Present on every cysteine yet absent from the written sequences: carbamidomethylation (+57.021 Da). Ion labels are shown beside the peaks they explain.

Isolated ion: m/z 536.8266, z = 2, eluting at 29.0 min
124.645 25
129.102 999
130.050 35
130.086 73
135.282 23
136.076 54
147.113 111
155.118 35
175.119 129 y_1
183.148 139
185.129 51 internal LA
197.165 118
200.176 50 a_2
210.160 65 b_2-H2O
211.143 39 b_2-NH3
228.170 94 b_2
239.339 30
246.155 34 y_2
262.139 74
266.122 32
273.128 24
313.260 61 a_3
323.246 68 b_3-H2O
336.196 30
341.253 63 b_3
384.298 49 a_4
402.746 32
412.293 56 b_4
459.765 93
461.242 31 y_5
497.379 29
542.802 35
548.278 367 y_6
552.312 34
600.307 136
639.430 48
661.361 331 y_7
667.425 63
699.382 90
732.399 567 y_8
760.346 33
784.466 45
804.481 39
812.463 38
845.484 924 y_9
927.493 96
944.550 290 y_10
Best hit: KVLAISSGAAR, probability 99%
Chemical formula: C46H85N15O14 | Monoisotopic mass: 1071.6400 Da | Mass error: -1.3 ppm | Explained intensity: 56% | Bond coverage: 8 of 10 | Source protein: Short-chain alcohol dehydrogenases SDR (Rmet_1035, Q1LPK5) | Measured neutral mass: 1071.639 Da | Order taken from the database: S7-A9

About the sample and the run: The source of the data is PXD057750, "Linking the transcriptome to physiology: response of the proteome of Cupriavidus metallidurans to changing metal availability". This sample is of Cupriavidus metallidurans CH34 origin. Conditions of this sample: medium: Tris-buffered mineral salt medium with sodium gluconate. Digestion was done with trypsin. Acquisition details: instrument Orbitrap Exploris 480, fragmentation HCD.